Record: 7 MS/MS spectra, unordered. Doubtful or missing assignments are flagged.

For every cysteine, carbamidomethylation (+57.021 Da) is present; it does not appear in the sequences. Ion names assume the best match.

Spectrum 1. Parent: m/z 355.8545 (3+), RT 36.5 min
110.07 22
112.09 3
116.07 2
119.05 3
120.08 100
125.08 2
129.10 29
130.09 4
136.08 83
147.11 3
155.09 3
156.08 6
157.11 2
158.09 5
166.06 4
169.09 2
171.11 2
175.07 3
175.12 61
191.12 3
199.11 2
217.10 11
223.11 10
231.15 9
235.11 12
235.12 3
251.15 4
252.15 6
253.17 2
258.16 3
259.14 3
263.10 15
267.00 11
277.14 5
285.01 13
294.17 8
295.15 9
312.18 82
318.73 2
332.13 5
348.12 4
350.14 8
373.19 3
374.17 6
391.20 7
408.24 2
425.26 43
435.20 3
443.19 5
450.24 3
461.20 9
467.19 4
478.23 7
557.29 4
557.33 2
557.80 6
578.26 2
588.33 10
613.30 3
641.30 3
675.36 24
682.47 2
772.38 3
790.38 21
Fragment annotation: 175.12 is y1 | 312.18 is y2 | 425.26 is y3 | 588.33 is y4 | 675.36 is y5 | 790.38 is y6 | 391.20 is b3 | 478.23 is b4 | 641.30 is b5 | 157.11 is y1-H2O | 158.09 is y1-NH3 | 294.17 is y2-H2O | 295.15 is y2-NH3 | 408.24 is y3-NH3 | 772.38 is y6-H2O | 258.16 is b2-H2O | 259.14 is b2-NH3 | 373.19 is b3-H2O | 374.17 is b3-NH3 | 461.20 is b4-NH3 | 450.24 is a4 | 613.30 is a5 | 235.11 is internal FN(+0.98)-CO | 251.15 is internal IH | 263.10 is internal FN(+0.98) | 332.13 is internal FN(+0.98)S-H2O | 350.14 is internal FN(+0.98)S | 110.07 is H immonium | 112.09 is R-NH3 immonium | 120.08 is F immonium | 136.08 is Y immonium
Leading candidate: KFN(+0.98)SYIHR
Estimated probability: 99%

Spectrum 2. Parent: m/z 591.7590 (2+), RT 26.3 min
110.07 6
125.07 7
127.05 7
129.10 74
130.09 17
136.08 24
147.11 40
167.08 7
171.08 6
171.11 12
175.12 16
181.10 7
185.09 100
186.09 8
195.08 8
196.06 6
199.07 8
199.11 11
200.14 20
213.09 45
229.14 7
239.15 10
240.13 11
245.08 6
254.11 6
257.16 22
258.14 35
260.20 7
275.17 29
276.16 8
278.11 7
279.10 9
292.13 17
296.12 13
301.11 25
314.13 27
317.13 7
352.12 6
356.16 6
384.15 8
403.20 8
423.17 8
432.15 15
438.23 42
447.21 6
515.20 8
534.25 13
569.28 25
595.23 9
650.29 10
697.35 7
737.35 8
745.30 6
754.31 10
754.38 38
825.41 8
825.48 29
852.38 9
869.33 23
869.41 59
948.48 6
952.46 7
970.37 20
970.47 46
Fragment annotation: 147.11 is y1 | 275.17 is y2 | 438.23 is y3 | 213.09 is b2 | 314.13 is b3 | 129.10 is y1-H2O | 130.09 is y1-NH3 | 257.16 is y2-H2O | 258.14 is y2-NH3 | 195.08 is b2-H2O | 296.12 is b3-H2O | 185.09 is a2 | 301.11 is internal N(+0.98)GQ | 317.13 is internal GQM | 432.15 is internal N(+0.98)GQM | 136.08 is Y immonium
Leading candidate: DPTN(+0.98)GQMYQK
Estimated probability: 75%
Not ruled out: DPTNGQ(+0.98)MYQK [20%]

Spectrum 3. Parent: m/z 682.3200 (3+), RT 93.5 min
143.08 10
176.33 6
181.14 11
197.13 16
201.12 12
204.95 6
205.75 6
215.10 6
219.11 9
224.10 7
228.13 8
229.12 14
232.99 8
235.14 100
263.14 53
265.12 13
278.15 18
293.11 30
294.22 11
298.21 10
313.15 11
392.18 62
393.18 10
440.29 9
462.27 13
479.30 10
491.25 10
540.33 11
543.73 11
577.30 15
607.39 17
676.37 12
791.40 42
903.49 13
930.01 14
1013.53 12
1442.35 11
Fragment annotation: 278.15 is y2 | 462.27 is y4 | 577.30 is y5 | 676.37 is y6 | 791.40 is y7 | 263.14 is b2 | 392.18 is b3 | 491.25 is b4 | 235.14 is a2 | 201.12 is internal VE-CO | 215.10 is internal DV | 229.12 is internal VE | 265.12 is internal YE-CO | 293.11 is internal YE
Leading candidate: YVEVYEIN(+0.98)NEDVDALMK
Estimated probability: 60%
Not ruled out: YVEVYEINN(+0.98)EDVDALMK [35%]

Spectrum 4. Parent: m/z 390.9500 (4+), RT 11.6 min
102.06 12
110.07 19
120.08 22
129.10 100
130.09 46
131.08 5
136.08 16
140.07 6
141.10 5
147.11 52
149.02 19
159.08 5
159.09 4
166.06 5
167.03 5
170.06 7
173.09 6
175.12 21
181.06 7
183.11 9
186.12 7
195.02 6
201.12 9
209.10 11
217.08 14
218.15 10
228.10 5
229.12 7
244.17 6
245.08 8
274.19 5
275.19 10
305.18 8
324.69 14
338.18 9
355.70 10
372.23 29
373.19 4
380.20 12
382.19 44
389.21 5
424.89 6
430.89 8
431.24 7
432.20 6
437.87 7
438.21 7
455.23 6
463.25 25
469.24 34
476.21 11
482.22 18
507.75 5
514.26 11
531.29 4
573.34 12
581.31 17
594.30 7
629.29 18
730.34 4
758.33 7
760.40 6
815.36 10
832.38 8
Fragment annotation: 147.11 is y1 | 218.15 is y2 | 305.18 is y3 | 463.25 is y5 | 324.69 is y7++ | 389.21 is y8++ | 581.31 is y11++ | 430.89 is y12+++ | 469.24 is y13+++ | 129.10 is y1-H2O | 130.09 is y1-NH3 | 201.12 is y2-NH3 | 573.34 is y6-H2O | 380.20 is y8-H2O++ | 438.21 is y9-NH3++ | 514.26 is internal DELR | 102.06 is E immonium
Leading candidate: (+42.01)-LDELRDEGKASSAK
Estimated probability: 99%

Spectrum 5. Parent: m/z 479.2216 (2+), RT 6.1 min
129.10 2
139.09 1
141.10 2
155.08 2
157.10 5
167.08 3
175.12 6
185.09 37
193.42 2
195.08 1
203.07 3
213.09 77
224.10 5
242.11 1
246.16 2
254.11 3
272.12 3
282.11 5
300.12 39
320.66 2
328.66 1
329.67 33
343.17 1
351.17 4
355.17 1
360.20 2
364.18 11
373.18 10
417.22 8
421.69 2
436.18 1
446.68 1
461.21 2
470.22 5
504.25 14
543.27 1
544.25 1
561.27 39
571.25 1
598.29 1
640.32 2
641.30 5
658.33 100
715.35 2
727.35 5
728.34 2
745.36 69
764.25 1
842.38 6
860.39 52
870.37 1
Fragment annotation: 175.12 is y1 | 246.16 is y2 | 360.20 is y3 | 417.22 is y4 | 504.25 is y5 | 561.27 is y6 | 658.33 is y7 | 329.67 is y7++ | 745.36 is y8 | 373.18 is y8++ | 860.39 is y9 | 213.09 is b2 | 300.12 is b3 | 343.17 is y3-NH3 | 543.27 is y6-H2O | 544.25 is y6-NH3 | 640.32 is y7-H2O | 641.30 is y7-NH3 | 320.66 is y7-H2O++ | 727.35 is y8-H2O | 728.34 is y8-NH3 | 364.18 is y8-H2O++ | 842.38 is y9-H2O | 421.69 is y9-H2O++ | 195.08 is b2-H2O | 282.11 is b3-H2O | 436.18 is b5-H2O | 185.09 is a2 | 272.12 is a3 | 470.22 is precursor-H2O++ | 155.08 is internal PG | 203.07 is internal DS | 224.10 is internal SPG-H2O | 242.11 is internal SPG
Leading candidate: PDSPGSGNAR
Estimated probability: 99%

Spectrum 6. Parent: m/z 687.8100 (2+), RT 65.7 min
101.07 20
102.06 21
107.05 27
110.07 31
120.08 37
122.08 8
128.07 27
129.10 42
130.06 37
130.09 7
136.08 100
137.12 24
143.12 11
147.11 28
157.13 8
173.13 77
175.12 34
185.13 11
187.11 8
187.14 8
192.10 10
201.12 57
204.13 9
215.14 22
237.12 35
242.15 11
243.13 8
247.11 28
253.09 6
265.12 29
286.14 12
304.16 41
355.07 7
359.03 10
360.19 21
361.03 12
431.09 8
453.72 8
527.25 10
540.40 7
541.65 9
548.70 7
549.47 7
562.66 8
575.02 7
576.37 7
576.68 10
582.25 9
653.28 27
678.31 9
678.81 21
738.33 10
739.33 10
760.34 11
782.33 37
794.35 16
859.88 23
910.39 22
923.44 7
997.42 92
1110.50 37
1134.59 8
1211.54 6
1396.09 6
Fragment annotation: 175.12 is y1 | 304.16 is y2 | 582.25 is y4 | 653.28 is y5 | 782.33 is y6 | 910.39 is y7 | 997.42 is y8 | 1110.50 is y9 | 1211.54 is y10 | 265.12 is b2 | 247.11 is b2-H2O | 360.19 is b3-H2O | 237.12 is a2 | 678.81 is precursor-H2O++ | 173.13 is internal IS-CO | 187.14 is internal TI-CO | 201.12 is internal IS | 215.14 is internal TI | 101.07 is Q immonium | 102.06 is E immonium | 136.08 is Y immonium
Leading candidate: YTISQEAYDQ(+0.98)R
Estimated probability: 99%

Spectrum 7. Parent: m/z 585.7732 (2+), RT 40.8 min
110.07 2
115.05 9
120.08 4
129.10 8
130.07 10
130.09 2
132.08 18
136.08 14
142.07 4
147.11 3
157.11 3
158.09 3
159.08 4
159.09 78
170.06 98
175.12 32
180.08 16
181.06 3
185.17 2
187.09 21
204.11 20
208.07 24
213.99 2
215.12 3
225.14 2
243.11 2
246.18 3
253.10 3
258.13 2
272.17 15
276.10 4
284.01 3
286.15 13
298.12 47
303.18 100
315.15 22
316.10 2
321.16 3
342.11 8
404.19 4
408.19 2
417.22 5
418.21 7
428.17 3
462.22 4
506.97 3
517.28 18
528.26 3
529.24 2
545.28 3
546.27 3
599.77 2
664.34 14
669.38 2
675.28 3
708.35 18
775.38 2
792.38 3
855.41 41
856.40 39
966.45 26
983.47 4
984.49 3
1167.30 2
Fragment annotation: 175.12 is y1 | 303.18 is y2 | 418.21 is y3 | 546.27 is y4 | 856.40 is y6 | 315.15 is b2 | 462.22 is b3 | 157.11 is y1-H2O | 158.09 is y1-NH3 | 286.15 is y2-NH3 | 528.26 is y4-H2O | 529.24 is y4-NH3 | 298.12 is b2-NH3 | 120.08 is F immonium | 136.08 is Y immonium | 159.09 is W immonium
Leading candidate: WQFYQN(+0.98)QR
Estimated probability: 50%
Not ruled out: WQFYQNQR as its M+1 isotope [45%]

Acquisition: Sample species: Homo sapiens. Proteins were subjected to digestion with trypsin. Precursor fragmentation: HCD.